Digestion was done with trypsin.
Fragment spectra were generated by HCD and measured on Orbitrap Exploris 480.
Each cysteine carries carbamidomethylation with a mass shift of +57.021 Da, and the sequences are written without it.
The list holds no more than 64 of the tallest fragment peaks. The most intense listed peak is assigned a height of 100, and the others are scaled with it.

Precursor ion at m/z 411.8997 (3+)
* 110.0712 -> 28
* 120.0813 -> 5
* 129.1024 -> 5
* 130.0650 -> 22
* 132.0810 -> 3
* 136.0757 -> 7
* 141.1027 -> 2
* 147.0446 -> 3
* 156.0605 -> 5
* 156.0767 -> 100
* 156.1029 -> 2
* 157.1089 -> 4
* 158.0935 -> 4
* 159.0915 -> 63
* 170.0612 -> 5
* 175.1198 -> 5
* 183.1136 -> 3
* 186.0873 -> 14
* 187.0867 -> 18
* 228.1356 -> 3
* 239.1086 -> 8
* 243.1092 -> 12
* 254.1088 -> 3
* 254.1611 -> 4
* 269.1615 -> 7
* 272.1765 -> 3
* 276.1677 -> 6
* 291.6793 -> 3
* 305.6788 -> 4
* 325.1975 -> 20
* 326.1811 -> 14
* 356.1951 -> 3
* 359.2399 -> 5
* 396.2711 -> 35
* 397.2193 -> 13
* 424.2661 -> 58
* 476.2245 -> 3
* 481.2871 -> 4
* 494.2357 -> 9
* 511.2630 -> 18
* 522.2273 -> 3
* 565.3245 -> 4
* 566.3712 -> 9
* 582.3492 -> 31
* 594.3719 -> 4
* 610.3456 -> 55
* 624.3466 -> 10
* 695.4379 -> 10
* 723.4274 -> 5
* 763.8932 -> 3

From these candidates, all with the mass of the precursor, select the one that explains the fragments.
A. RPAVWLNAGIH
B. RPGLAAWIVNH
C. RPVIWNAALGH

Candidate A. b and y ions matched to peaks: 12 for A, 3 for B and 4 for C.

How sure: 0.99
Fragment ions: 156.0767 [y1], 159.0915 [W immonium], 424.2661 [b4], 610.3456 [b5], 396.2711 [a4], 582.3492 [a5], 110.0712 [H immonium], 325.1975 [b3], 511.2630 [y5], 186.0873 [int(NA)], 326.1811 [y3], 397.2193 [y4], 243.1092 [int(NAG)], 624.3466 [y6], 695.4379 [a6], 494.2357 [y5-NH3], 269.1615 [y2], 723.4274 [b6], 158.0935 [int(NA-CO)], 254.1611 [b2], 305.6788 [b5^2], 356.1951 [int(LNAG)], 228.1356 [int(LN)]